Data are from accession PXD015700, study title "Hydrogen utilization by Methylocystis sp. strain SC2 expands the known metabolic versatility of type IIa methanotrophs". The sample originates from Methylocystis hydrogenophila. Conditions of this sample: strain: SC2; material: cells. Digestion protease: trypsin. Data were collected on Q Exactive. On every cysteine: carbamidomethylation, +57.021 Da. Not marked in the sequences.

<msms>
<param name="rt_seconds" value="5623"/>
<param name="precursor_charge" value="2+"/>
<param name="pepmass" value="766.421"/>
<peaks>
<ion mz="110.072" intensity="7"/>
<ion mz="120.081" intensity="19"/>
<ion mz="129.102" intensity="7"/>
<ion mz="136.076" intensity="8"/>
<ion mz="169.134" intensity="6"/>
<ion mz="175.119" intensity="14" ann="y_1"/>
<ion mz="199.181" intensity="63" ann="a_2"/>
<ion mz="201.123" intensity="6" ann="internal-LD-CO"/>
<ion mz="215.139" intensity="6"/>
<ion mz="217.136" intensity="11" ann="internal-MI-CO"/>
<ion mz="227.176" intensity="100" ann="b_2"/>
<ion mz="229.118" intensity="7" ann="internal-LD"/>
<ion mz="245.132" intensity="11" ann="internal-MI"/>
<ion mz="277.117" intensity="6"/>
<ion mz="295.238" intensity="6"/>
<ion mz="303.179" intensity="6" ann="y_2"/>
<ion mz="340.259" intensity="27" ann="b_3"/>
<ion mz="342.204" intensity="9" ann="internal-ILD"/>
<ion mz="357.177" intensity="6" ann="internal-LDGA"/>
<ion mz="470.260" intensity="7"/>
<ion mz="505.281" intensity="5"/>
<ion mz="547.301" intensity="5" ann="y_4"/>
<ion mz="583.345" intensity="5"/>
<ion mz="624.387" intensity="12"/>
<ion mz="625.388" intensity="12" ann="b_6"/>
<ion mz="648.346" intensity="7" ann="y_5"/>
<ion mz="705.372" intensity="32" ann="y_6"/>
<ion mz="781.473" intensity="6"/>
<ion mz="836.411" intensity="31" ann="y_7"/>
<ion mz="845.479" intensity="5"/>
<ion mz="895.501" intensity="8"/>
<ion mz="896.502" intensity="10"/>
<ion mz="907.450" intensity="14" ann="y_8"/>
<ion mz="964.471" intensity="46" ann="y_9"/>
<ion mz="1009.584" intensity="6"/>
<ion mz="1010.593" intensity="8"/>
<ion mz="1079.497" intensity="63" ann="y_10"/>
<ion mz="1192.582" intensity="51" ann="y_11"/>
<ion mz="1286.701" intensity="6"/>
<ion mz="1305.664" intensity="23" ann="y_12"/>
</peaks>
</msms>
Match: ILILDGAMGTMIQR, 99%
Modifications: none
Matched intensity: 79%
Bond coverage: 11 of 13
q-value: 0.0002